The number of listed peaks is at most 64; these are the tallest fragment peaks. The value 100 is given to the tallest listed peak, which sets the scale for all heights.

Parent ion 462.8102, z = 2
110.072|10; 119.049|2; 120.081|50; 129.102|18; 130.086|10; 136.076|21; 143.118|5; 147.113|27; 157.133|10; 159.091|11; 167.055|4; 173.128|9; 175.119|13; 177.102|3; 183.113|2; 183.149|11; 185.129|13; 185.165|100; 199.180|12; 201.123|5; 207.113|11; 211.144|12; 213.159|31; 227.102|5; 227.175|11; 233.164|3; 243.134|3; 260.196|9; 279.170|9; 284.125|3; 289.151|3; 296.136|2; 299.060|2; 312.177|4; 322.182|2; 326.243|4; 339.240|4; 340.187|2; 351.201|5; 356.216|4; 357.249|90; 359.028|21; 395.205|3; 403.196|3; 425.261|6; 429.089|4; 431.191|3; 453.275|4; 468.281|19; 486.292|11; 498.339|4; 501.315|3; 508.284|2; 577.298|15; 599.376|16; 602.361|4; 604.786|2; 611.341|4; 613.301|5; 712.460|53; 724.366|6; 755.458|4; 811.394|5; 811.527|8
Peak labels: 129.102 -> y1-H2O, 130.086 -> y1-NH3, 147.113 -> y1, 183.149 -> int. PL-CO, 185.165 -> a2, 199.180 -> int. LL-CO, 211.144 -> int. PL, 213.159 -> b2, 227.102 -> int. EP, 227.175 -> int. LL, 243.134 -> int. LE, 260.196 -> y2, 326.243 -> b3, 339.240 -> y3-H2O, 340.187 -> int. LEP, 356.216 -> int. LLE, 357.249 -> y3, 468.281 -> y4-H2O, 486.292 -> y4, 599.376 -> y5, 712.460 -> y6, 811.527 -> y7
Top candidate: LVLLEPLK
Conf.: high
Alternative assignments: none close
Formula: C45H81N9O11; Matched intensity: 61%; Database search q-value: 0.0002; Neutral mass: 923.606 Da; Order not shown by the fragments: none

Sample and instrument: The sample analysed here came from Drosophila melanogaster. The peptides result from digestion with trypsin. Instrument used: Q Exactive. Fragmentation used: HCD.